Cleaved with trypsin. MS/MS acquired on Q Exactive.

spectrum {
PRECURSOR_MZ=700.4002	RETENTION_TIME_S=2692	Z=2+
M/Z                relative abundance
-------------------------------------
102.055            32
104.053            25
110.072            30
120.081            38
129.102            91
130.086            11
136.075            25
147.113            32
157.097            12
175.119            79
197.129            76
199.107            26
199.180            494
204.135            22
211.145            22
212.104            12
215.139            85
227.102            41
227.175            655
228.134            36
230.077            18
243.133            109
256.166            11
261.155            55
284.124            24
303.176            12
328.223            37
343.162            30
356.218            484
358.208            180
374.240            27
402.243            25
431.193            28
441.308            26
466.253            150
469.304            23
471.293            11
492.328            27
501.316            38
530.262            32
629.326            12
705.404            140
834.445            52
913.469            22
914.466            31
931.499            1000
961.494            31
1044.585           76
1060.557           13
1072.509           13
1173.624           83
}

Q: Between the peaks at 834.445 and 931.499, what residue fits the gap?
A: Subtraction gives 97.054, which matches the residue mass of proline (P) (97.053).

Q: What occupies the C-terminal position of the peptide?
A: Arginine, written R.

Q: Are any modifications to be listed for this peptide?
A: Nope.

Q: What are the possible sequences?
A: LLELPEGFVVQR
How sure: confident, 99%

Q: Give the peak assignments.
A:
  175.119 y1
  303.176 y2
  402.243 y3
  501.316 y4
  705.404 y6
  834.445 y7
  931.499 y8
  466.253 y8^2+
  1044.585 y9
  1173.624 y10
  227.175 b2
  356.218 b3
  469.304 b4
  914.466 y8-17
  199.180 a2
  328.223 a3
  441.308 a4
  199.107 internal-PE-28
  211.145 internal-LP
  215.139 internal-LE-28
  227.102 internal-PE
  228.134 internal-VQ
  243.133 internal-LE
  284.124 internal-PEG
  431.193 internal-PEGF
  530.262 internal-PEGFV
  629.326 internal-PEGFVV
  102.055 Imm-E
  120.081 Imm-F

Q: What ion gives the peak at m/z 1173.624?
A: mz=1173.624; ion=y10; description=the last 10 residues (ELPEGFVVQR), charge 1+

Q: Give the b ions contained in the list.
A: b2, b3 and b4.